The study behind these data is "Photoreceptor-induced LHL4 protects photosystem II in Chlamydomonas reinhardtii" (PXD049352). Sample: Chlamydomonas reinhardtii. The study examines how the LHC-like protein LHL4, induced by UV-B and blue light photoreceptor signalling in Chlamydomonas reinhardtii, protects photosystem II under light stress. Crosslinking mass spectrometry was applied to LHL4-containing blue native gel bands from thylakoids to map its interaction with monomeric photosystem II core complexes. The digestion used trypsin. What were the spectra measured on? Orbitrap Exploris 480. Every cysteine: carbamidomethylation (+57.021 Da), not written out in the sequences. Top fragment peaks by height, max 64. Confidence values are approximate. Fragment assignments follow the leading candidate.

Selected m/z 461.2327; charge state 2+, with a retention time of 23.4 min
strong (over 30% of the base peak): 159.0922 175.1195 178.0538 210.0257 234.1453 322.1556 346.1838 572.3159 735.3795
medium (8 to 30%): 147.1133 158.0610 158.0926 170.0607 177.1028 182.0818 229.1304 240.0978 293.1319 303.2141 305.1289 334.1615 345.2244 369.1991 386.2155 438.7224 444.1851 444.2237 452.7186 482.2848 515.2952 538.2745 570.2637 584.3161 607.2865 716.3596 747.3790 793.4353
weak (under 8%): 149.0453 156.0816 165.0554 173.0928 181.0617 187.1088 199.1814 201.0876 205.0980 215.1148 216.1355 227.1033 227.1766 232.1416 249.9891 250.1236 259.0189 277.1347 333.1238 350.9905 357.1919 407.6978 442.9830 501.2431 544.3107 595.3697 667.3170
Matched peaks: y1 at 147.1133; y2 at 303.2141; y4 at 515.2952; y5 at 572.3159; y6 at 735.3795; a2 at 322.1556; prec-17^2+ at 452.7186; imm(W) at 159.0922
Peptide candidates:
1. WYGPDRK | 98%
Mods: none
Chemical formula: C43H60N12O11
Calculated mass: 920.4505 Da
Order not shown by the fragments: P4-D5